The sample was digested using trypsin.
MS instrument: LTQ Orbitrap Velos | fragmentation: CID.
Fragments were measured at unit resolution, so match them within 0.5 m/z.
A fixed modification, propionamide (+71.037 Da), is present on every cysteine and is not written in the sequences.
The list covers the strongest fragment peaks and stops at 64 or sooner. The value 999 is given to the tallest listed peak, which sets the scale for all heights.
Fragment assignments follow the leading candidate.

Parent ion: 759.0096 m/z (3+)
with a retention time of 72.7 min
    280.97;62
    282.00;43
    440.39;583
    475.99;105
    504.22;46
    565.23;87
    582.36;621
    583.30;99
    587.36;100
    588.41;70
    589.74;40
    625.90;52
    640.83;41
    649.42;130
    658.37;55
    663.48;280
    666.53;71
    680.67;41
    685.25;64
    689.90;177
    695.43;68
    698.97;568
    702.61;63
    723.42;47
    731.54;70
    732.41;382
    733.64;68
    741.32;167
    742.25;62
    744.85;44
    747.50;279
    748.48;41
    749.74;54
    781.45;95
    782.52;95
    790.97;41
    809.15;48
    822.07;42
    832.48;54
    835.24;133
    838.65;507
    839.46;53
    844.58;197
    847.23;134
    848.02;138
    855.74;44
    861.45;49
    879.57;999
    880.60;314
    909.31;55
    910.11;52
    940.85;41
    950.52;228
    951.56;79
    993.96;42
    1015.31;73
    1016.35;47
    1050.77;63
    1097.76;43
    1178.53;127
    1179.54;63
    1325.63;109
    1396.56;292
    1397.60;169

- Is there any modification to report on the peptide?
  Yep: oxidation on M8.

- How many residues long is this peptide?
  18 residues in total.

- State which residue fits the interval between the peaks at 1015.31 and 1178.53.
  The peaks are 163.22 apart, matching tyrosine (Y) with residue mass 163.06.

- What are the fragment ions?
  y4+ at 582.36; y5+ +I at 695.43; y6+ +S at 782.52; y7+ +P at 879.57; y7++ at 440.39; y8+ +A at 950.52; y8++ at 475.99; y9+ +F at 1097.76; b4+ at 565.23; b6+ +TD at 781.45; b8+ +SM[+15.9949] at 1015.31; b9+ +Y at 1178.53; b9++ at 589.74; b10+ +F at 1325.63; b10++ at 663.48; b11+ +A at 1396.56; b11++ at 698.97; b12++ +P at 747.50; b13++ +S at 790.97; y7-H2O+ at 861.45; b5-NH3+ at 649.42; b11-H2O++ at 689.90; b14-H2O++ at 838.65; y14-H2O++ or b14++ at 847.23; y4+ M+1 at 583.30; y7+ M+1 at 880.60; y8+ M+1 at 951.56; b8+ M+1 at 1016.35; b9+ M+1 at 1179.54; b11+ M+1 at 1397.60

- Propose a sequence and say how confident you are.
  * YSQWTDSM[+15.9949]YFAPSIPYFR - near certain